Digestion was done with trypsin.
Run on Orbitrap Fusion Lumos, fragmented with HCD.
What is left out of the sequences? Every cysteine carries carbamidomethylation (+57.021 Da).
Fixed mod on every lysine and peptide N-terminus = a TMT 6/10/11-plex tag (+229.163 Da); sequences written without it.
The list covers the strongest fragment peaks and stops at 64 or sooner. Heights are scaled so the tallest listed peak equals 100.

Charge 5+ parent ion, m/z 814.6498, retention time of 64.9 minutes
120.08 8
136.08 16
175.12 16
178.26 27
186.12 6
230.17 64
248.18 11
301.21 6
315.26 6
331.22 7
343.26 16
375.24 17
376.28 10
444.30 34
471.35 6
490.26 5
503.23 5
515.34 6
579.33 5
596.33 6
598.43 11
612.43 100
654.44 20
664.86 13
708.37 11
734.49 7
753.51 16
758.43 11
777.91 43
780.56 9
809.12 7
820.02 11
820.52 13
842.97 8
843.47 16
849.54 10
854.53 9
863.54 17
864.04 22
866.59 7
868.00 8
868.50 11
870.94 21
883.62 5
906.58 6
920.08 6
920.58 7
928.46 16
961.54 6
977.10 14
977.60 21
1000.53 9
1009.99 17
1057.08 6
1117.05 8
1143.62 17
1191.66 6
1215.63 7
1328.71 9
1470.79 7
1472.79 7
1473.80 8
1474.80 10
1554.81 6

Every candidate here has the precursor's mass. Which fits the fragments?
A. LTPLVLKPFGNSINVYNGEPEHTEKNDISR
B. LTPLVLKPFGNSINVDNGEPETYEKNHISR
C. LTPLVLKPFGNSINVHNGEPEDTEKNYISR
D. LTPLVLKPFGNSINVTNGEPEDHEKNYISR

A fits best.

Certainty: 99%
Peak identities: 120.08 -> imm F, 136.08 -> imm Y, 175.12 -> y1, 230.17 -> tag ion, 315.26 -> a1, 343.26 -> b1, 375.24 -> y3, 444.30 -> b2, 471.35 -> int(LK), 490.26 -> y4, 503.23 -> int(PFGNS), 596.33 -> y8^2, 612.43 -> b7^2, 654.44 -> b4, 664.86 -> y9^2, 734.49 -> b9^2, 753.51 -> b5, 777.91 -> y11^2, 780.56 -> int(PLVLK), 820.02 -> b11^2, 820.52 -> b11^2 iso1, 854.53 -> b12-H2O^2, 863.54 -> b12^2, 864.04 -> b12^2 iso1, 866.59 -> b6, 870.94 -> y13^2, 920.08 -> b13^2, 920.58 -> b13^2 iso1, 977.10 -> b14^2, 977.60 -> b14^2 iso1, 1191.66 -> y8, 1328.71 -> y9, 1554.81 -> y11